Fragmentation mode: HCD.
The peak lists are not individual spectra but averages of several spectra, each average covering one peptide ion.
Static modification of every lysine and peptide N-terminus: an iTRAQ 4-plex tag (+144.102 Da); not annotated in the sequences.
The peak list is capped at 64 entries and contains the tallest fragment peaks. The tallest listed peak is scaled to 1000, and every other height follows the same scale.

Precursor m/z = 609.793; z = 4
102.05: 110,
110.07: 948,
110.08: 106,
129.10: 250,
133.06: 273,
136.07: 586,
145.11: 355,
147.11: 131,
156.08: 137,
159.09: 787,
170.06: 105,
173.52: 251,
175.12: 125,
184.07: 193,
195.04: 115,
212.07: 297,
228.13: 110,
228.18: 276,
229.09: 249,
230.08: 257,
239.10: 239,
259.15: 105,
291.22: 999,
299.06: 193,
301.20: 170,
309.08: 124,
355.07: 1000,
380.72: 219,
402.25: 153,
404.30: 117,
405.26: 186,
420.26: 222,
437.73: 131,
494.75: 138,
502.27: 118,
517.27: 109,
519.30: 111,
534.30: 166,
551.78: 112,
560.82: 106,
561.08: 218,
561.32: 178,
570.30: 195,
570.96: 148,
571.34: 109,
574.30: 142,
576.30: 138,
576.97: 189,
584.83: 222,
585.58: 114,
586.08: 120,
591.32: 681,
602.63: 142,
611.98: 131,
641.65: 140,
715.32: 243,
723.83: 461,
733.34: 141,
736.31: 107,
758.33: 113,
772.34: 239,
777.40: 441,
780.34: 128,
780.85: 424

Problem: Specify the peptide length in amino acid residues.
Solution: Residues: 17.

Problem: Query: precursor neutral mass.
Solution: Computed: 2435.143 Da. Method: (m/z − 1.00728) × 4.

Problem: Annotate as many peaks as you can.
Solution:
m/z 291.22: y1
m/z 420.26: y2
m/z 534.30: y3
m/z 591.32: y4
m/z 777.40: y5
m/z 259.15: b1
m/z 380.72: b4++
m/z 437.73: b5++
m/z 494.75: b6++
m/z 551.78: b7++
m/z 723.83: b10++
m/z 780.85: b11++
m/z 402.25: y2-H2O
m/z 517.27: y3-NH3
m/z 574.30: y4-NH3
m/z 715.32: b10-NH3++
m/z 772.34: b11-NH3++
m/z 502.27: int. KND
m/z 102.05: immonium E
m/z 159.09: immonium W
m/z 145.11: intact tag

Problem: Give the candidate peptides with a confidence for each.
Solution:
- NKNDNNNDNDNVWGNEK (confidence 0.99)

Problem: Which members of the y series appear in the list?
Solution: y1, y2, y3, y4 and y5.